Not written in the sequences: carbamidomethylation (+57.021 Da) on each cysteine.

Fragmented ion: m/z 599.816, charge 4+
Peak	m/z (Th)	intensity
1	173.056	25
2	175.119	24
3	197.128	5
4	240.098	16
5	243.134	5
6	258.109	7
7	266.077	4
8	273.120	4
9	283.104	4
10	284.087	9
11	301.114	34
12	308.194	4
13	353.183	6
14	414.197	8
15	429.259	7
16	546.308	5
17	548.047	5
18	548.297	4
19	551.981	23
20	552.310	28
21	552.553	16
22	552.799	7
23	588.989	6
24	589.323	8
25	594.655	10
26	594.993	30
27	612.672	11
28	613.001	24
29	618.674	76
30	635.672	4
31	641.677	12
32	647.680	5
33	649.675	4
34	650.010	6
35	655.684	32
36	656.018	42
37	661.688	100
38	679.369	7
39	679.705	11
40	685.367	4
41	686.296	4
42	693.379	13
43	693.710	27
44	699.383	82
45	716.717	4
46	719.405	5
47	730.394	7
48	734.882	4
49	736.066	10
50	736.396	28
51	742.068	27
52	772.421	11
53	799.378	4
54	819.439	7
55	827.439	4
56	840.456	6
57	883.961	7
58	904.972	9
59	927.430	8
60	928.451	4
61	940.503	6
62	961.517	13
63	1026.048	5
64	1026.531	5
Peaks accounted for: y16+++ = 661.688 | y17+++ = 699.383 | y15+++ = 618.674 | b2 = 301.114 | y14+++ = 594.993 | y18+++ = 742.068 | b1 = 173.056 | y1 = 175.119 | y13+++ = 551.981 | internal QE-H2O = 240.098 | b2-NH3 = 284.087 | b3 = 414.197 | internal QE = 258.109 | y6++ = 429.259 | internal LE = 243.134 | y11-NH3++ = 719.405 | b2-H2O = 283.104 | a2 = 273.120 | y4++ = 308.194
First choice: [Carbamyl]-EQLEAEAQALRQELERQRR, 0.99
Mods: carbamylation on the N-terminus; Elemental formula: C97H166N36O35; Calculated monoisotopic mass: 2395.2316 Da; Intensity explained: 52%; Backbone bonds with an ion: 9 of 18; Taxon: Homo sapiens; Neutral mass: 2395.235 Da; Order not shown by the fragments: A7-E13, L14-E15, R16-R18

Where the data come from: The sample comes from Homo sapiens. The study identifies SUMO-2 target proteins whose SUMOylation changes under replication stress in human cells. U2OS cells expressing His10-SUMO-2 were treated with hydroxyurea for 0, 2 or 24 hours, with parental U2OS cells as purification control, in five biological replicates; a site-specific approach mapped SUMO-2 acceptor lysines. Sample conditions: strain: U2OS; treatment: hydroxyurea; time: 24 h; extract: His10-SUMO-2 conjugate purification (denaturing). Digestion of the proteins employed trypsin. The data were collected using HCD fragmentation.